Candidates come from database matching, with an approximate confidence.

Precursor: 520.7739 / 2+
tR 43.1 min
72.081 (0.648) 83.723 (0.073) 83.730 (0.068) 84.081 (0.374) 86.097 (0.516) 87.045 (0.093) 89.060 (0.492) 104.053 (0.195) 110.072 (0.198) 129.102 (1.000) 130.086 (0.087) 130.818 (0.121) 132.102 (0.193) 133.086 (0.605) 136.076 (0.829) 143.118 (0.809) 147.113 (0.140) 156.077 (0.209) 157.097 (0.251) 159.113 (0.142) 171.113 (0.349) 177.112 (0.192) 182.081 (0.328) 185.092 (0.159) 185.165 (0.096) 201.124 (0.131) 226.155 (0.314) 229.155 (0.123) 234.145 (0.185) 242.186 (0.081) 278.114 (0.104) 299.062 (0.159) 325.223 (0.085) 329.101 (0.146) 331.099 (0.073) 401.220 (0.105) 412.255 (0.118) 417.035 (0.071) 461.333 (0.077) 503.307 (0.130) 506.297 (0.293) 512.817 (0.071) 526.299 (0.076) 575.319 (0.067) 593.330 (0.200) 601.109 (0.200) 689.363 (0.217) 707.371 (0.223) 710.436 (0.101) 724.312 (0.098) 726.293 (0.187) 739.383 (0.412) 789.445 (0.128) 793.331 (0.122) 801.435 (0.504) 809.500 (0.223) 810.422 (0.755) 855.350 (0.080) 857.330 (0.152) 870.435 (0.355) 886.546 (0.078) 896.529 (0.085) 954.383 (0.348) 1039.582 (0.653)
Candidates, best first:
* AVYNSPKVY, 0.99
Modified residues: none
Elemental formula: C49H73N11O14
Theoretical neutral mass: 1039.5338 Da
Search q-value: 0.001
Protein: Olfactomedin-like protein 1 (OLFML1, Q6UWY5)
Protein positions: 168-176
Protein's organism: Homo sapiens
Precursor neutral mass: 1039.533 Da
Fragment matches:
ion	m/z
imm. V	72.081
imm. K-NH3	84.081
imm. Y	136.076
a2	143.118
b2	171.113
y1	182.081
internal PKV	325.223
internal SPKV	412.255
y4	506.297
y5-H2O	575.319
y5	593.330
y6-H2O	689.363
y6	707.371
y7	870.435

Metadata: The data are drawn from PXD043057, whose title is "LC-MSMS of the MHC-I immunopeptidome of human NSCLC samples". The sample material stems from Homo sapiens. Sample details: material: lung tumor tissue; clinical group: non-small cell lung carcinoma; extract: MHC class I immunoprecipitation (W6/32), eluted peptides. Keep in mind that nobody digested this sample with a protease before measuring it. The mass spectrometer was orbitrap.